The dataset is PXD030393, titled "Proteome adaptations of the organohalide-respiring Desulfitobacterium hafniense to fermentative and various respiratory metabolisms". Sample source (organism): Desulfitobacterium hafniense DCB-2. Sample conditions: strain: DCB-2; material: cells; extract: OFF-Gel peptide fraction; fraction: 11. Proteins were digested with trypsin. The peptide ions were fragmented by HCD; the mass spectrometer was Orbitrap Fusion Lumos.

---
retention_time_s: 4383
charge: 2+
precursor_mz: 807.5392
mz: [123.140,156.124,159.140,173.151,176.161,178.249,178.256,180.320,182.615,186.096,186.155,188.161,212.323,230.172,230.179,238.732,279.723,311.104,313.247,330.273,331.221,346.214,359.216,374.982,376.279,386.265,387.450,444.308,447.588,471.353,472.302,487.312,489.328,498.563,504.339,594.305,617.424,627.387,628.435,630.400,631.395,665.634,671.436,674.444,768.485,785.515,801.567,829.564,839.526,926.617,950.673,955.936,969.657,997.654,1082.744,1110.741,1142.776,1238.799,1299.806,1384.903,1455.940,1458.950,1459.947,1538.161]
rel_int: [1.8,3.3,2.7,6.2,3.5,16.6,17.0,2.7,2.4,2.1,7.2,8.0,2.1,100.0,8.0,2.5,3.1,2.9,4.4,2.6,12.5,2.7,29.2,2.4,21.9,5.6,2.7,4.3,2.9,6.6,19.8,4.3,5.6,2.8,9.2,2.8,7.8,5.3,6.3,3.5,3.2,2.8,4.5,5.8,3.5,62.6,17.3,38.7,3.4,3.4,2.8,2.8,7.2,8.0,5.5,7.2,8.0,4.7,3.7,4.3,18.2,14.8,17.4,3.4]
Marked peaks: y1+ (376.28), y2+ (504.34), y3+ (617.42), y5+ (785.52), y6+ (1142.78), y7++ (628.44), b1+ (359.22), b2+ (472.30), b3+ (829.56), b4+ (926.62), b5+ (997.65), b6+ (1110.74), b7+ (1238.80), y2-NH3+ (487.31), y4-NH3+ (671.44), y5-NH3+ (768.49), a1+ (331.22), a2+ (444.31), a3+ (801.57), a5+ (969.66), a6+ (1082.74), internal LK[+229.1629] (471.35), intact tag (230.17)
Suggested sequence: [+229.1629]-ELK[+229.1629]PALQK[+229.1629]
Certainty: confident, 99%
Mods: a TMT 6/10/11-plex tag on the N-terminus, a TMT 6/10/11-plex tag on K3 and a TMT 6/10/11-plex tag on K8
Molecular formula: C66[13C]12H135N14[15N]3O18
Matched intensity: 64%
Protein match: DUF1156 domain-containing protein (Dhaf_0638, B8FV57)
Protein's organism: Desulfitobacterium hafniense
Neutral mass: 1613.064 Da
Order not shown by the fragments: none